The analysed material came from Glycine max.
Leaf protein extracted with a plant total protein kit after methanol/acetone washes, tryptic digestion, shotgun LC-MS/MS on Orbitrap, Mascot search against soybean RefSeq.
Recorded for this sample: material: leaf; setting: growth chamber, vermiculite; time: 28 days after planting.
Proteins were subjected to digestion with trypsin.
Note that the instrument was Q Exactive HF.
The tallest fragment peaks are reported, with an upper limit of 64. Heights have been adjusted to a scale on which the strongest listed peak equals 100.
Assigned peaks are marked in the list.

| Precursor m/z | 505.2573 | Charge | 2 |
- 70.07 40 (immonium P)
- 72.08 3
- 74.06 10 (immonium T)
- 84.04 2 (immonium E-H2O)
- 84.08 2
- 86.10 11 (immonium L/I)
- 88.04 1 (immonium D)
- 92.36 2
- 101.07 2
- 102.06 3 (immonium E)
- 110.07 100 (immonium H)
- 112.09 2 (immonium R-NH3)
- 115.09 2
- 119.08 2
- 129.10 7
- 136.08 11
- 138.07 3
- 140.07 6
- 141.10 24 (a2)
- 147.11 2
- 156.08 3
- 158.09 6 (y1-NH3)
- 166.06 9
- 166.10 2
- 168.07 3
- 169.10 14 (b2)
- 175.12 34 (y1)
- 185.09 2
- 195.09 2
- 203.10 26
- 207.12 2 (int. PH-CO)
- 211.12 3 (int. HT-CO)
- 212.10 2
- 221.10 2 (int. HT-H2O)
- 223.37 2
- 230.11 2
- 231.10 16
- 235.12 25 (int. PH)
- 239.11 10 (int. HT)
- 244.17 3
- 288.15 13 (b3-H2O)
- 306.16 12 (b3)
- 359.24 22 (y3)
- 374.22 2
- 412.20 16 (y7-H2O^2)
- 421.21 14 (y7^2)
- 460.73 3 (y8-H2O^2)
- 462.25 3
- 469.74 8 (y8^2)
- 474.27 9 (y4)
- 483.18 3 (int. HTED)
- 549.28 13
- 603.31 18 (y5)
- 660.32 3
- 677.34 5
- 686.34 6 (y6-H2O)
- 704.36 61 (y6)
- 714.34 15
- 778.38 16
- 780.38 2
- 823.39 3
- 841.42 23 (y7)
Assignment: APHTEDAIR [0.99]
Theoretical neutral mass: 1008.4989 Da; Mass error: +1.2 ppm; Explained intensity: 74%; Residues whose order the peaks leave open: A7-I8
Apparently also in the isolation window: TETQSGVMR/2 at m/z 504.74, with b2 231.10, y4 462.25, y5 549.28, y6 677.34, y7 778.38